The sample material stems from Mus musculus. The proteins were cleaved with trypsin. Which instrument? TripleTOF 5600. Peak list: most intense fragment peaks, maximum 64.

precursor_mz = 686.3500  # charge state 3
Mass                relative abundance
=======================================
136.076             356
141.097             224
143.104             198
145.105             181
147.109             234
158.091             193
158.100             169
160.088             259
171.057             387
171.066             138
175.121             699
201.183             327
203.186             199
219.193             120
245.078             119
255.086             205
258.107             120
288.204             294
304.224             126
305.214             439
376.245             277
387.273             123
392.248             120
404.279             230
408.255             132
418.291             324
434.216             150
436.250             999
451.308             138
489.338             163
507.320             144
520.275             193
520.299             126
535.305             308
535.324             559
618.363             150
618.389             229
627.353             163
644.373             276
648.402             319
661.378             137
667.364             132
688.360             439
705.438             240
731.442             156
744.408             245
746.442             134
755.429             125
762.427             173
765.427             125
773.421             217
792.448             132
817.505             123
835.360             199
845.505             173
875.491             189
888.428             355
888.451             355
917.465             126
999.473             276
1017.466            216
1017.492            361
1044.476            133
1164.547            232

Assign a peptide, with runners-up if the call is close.
[iTRAQ8plex]-MVLGSTFEDEQEVIR (almost certain)

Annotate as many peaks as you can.
436.25 → b1
175.12 → y1
535.32 → b2
305.21 → cleaved tag
1017.49 → y8
888.45 → y7
648.40 → b3
288.20 → y2
999.47 → y8-18
644.37 → y5
705.44 → b4
1164.55 → y9
773.42 → y6
158.09 → y1-17
875.49 → b6-18
627.35 → y5-17
507.32 → a2
408.26 → a1
792.45 → b5
387.27 → y3

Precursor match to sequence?
The calculated m/z is 686.3557, so the error is -8.3 ppm.

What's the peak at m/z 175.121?
Peak at m/z 175.121, assigned y1: the last residue (R), charge 1+.

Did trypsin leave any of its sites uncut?
None were missed.

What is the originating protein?
Cytochrome P450 20A1 (Cyp20a1, Q8BKE6), residues 179 to 193.